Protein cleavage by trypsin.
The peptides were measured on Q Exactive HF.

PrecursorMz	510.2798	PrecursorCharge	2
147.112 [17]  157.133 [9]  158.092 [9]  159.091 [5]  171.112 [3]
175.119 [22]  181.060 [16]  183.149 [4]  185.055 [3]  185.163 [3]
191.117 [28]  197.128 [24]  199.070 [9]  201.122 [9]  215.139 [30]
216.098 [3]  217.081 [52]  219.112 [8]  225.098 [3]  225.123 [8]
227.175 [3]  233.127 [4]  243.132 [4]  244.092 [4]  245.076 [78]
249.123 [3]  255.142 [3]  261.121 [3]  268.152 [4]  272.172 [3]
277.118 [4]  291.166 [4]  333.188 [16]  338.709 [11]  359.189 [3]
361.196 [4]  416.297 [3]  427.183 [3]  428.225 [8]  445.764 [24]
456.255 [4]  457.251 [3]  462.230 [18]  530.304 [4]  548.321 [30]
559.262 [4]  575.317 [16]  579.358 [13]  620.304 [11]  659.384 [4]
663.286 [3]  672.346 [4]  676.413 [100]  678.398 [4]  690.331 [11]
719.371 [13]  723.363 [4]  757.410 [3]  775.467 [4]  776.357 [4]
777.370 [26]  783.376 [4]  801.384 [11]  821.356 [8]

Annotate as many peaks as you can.
147.112: y1; 416.297: y3; 579.358: y4; 676.413: y5; 338.709: y5²⁺; 245.076: b2; 659.384: y5-NH3; 428.225: b7-H2O²⁺; 217.081: a2; 530.304: int(PYLR)

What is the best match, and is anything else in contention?
DEVPYLRK
How sure: very strong, 98%
Alternative assignments: none in contention